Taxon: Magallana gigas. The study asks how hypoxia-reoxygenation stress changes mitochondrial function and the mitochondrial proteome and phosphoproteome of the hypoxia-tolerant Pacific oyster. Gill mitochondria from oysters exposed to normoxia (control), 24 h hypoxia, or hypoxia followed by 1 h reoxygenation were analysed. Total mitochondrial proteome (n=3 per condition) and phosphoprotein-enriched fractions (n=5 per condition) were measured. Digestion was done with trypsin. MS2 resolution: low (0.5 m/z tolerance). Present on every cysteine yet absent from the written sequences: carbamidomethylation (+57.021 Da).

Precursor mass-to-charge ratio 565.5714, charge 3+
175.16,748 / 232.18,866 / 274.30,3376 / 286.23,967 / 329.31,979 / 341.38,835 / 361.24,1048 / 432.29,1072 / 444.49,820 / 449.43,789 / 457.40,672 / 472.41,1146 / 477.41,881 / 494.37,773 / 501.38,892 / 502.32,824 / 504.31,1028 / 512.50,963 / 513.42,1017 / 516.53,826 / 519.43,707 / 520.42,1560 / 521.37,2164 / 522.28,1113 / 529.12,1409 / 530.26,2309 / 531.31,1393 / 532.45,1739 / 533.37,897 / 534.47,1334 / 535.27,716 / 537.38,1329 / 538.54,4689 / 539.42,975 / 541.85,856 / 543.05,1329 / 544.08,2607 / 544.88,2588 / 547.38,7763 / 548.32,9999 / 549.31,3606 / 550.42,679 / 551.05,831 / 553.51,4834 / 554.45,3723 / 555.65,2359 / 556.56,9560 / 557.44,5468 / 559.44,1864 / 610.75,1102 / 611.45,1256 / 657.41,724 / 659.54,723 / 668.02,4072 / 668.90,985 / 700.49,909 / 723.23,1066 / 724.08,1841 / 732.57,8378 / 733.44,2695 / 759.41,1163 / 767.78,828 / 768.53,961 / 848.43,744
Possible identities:
  CAENDNQMM[+15.9949]QKPGR (0.50)
  CAENDNQM[+15.9949]MQKPGR (0.45)
Precursor neutral mass: 1693.692 Da
Fragment matches, taking the likeliest candidate: 175.16 = y1; 232.18 = y2 or b2; 329.31 = y3; 361.24 = b3; 432.29 = y7^2; 457.40 = y4; 512.50 = y13^3; 553.51 = y9^2; 610.75 = y10^2 or b10-18^2; 668.02 = y11^2; 767.78 = y13^2